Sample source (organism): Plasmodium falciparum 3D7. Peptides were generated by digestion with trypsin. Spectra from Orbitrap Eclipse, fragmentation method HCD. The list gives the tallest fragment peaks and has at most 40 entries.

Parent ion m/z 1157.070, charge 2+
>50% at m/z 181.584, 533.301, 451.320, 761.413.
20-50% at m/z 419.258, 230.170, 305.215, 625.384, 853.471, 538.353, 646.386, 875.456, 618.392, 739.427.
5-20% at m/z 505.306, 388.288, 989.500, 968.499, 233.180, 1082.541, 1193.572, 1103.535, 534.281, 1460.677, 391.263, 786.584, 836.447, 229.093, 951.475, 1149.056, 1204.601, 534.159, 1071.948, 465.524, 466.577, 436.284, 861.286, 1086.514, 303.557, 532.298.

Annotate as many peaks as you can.
451.320  y1
538.353  y2
625.384  y3
739.427  y4
853.471  y5
968.499  y6
1082.541  y7
419.258  b1
533.301  b2
646.386  b3
761.413  b4
875.456  b5
989.500  b6
1103.535  b7
1460.677  b10
836.447  y5-NH3
951.475  y6-NH3
1193.572  y8-NH3
1086.514  b7-NH3
391.263  a1
505.306  a2
618.392  a3
229.093  NN internal
305.215  intact tag

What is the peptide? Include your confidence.
[TMTpro]-NNIDNNNQNDNNSSK[TMTpro]
P(correct): 99%
Other contenders: none close

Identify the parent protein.
AP2 domain transcription factor AP2-G (PF3D7_1222600, Q8I5I9), residues 2262 to 2276.